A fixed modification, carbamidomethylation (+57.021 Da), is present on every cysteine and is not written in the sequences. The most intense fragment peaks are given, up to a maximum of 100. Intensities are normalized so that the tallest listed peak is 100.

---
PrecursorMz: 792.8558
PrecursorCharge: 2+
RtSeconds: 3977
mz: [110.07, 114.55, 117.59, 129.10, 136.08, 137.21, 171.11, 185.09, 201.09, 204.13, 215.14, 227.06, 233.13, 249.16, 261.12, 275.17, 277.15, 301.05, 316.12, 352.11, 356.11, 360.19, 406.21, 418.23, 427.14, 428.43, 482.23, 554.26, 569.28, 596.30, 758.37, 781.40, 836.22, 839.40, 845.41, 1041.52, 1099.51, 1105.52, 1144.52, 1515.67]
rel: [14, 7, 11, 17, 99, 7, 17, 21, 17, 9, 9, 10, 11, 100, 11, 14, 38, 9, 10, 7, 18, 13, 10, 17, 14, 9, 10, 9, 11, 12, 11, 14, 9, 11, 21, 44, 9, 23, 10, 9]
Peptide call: EDEAVAMAAGAYMAGK
Certainty: 90%
PTMs: none; Theoretical neutral mass: 1583.6960 Da; Matched intensity: 29%; Backbone bonds with an ion: 5 of 15; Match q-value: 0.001; Protein: Sulfopyruvate decarboxylase, alpha subunit (comD, A0A0K2G8W0); Position in protein: 46-61; Precursor neutral mass: 1583.697 Da
What each peak is: 129.10 is y1-H2O, 136.08 is imm. Y, 204.13 is y2, 227.06 is b2-H2O, 275.17 is y3, 356.11 is b3-H2O, 406.21 is y4, 427.14 is b4-H2O, 569.28 is y5, 839.40 is y9
Likely co-fragmented peptide: YLTTPYSYLSM[+15.9949]TK, charge 2, m/z 792.38; its peaks: 277.15 is b2, 482.23 is y4, 758.37 is y6, 845.41 is y7, 1105.52 is y9

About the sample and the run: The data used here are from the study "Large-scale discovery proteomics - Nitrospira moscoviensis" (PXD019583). Taxon: Nitrospira moscoviensis. Proteolysis: trypsin. Analysis was carried out on Q Exactive.